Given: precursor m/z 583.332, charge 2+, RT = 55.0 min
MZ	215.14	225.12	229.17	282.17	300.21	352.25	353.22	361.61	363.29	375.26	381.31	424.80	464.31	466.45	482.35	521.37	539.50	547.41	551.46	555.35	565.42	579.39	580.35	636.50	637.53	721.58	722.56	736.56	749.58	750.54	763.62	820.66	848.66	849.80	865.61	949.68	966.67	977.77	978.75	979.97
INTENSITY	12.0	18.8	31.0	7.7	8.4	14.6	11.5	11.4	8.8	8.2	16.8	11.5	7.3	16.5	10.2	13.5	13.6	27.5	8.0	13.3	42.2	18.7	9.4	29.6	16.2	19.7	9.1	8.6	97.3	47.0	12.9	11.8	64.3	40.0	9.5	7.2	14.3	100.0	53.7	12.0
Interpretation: TIHGGIGLVELG
Estimated probability: 0.99
Formula: C52H88N14O16
Calculated mass: 1164.6503 Da
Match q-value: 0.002
Observed mass: 1164.649 Da
Peak identities: 215.14 [b(2)], 300.21 [y(3)-H2O], 352.25 [b(3)], 381.31 [a(4)], 466.45 [b(5)], 579.39 [b(6)], 580.35 [b(6) isotope], 636.50 [b(7)], 637.53 [b(7) isotope], 721.58 [a(8)], 749.58 [b(8)], 750.54 [b(8) isotope], 820.66 [a(9)], 848.66 [b(9)], 849.80 [b(9) isotope], 949.68 [a(10)], 977.77 [b(10)], 978.75 [b(10) isotope]

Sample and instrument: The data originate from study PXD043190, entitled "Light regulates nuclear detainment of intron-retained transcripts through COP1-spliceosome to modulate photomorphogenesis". This one is from Arabidopsis thaliana. Recorded for this sample: genotype: DCS4 overexpression (Flag tag); treatment: immunoprecipitation bait DCS4 (Flag tag). Protein digestion was performed with trypsin. Note that the data were acquired on Orbitrap Fusion with HCD fragmentation. Fragment masses are of low resolution, good to about 0.5 m/z.